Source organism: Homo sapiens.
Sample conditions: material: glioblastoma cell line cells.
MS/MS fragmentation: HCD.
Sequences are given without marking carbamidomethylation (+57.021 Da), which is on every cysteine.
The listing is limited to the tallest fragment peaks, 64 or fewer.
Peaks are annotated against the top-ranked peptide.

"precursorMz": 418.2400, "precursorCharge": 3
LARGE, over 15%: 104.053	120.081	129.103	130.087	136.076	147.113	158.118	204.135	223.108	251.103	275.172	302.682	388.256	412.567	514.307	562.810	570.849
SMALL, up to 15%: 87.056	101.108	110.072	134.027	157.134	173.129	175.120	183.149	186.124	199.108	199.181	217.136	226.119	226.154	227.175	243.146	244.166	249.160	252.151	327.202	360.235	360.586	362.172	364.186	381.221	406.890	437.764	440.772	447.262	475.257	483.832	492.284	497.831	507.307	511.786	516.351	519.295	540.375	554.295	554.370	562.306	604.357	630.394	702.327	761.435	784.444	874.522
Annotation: {"87.06": "imm(N)", "101.11": "a1", "104.05": "imm(M)", "129.10": "y1-H2O", "130.09": "y1-NH3", "136.08": "imm(Y)", "147.11": "y1", "186.12": "y2-H2O", "199.11": "b2-NH3", "204.14": "y2", "275.17": "y3", "362.17": "b3-NH3", "364.19": "int(SYL)", "381.22": "y7++", "388.26": "y4", "412.57": "precursor-NH3+++", "437.76": "y8++", "475.26": "b4-NH3", "492.28": "b4", "516.35": "y5", "519.30": "y9++", "554.30": "y10-NH3++", "562.81": "y10++", "630.39": "y6", "761.44": "y7", "874.52": "y8"}
Proposed sequence: KSYLMNKLAGK
Chance of being right: 0.90
Molecular formula: C56H97N15O15S
Observed mass: 1251.698 Da